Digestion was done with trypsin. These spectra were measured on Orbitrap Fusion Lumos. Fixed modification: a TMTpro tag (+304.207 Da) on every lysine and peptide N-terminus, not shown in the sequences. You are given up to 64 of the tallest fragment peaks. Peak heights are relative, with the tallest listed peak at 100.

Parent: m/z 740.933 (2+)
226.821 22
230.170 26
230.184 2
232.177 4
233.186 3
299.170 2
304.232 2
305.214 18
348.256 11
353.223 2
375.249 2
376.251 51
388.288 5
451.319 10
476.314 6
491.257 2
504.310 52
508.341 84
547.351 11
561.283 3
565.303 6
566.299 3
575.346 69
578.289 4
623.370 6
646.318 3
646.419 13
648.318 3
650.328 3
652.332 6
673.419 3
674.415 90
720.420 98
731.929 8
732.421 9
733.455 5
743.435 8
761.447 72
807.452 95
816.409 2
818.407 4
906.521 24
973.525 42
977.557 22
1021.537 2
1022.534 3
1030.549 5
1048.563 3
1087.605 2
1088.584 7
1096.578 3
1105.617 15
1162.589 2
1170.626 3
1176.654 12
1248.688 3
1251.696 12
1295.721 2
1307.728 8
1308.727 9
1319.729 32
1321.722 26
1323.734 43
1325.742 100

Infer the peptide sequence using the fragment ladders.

The precursor sits at m/z 740.933 with charge 2+, so the neutral mass is 1479.851 Da.

For the y series, read from the C-terminus and start from water plus a proton (19.018):
y1 451.319: +432.301 = K(+304.21)
y2 508.341: +57.022 = G
y3 623.370: +115.029 = D
y4 720.420: +97.050 = P
y5 807.452: +87.032 = S
y6 906.521: +99.069 = V
y7 977.557: +71.036 = A
y8 1105.617: +128.060 = Q
Gap from the last y ion to MH+: 375.24 = A with the terminal +304.21

The b-ion series, read from the N-terminus, with a start of 1.007 (one proton):
b1 376.251: +375.244 = A with the terminal +304.21
b2 504.310: +128.059 = Q
b3 575.346: +71.036 = A
b4 674.415: +99.069 = V
b5 761.447: +87.032 = S
b7 973.525: +212.078 = possibly D + P (order not shown)
b8 1030.549: +57.024 = G
Between the last b ion and the whole peptide (MH+ - H2O): 432.30 = K(+304.21)

Record: peptide AQAVSPDGK, matched; mass 1479.854 Da, calculated.

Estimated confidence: almost certain, 99%
Annotated peaks: 720.420 y4, 807.452 y5, 674.415 b4, 508.341 y2, 761.447 b5, 575.346 b3, 504.310 b2, 376.251 b1, 973.525 b7, 906.521 y6, 977.557 y7, 305.214 cleaved tag, 1105.617 y8, 646.419 a4, 348.256 a1, 547.351 a3, 451.319 y1, 732.421 precursor-NH3²⁺, 731.929 precursor-H2O²⁺, 743.435 b5-H2O, 1088.584 y8-NH3, 623.370 y3, 476.314 a2, 733.455 a5, 1030.549 b8, 1087.605 y8-H2O, 299.170 internal QAV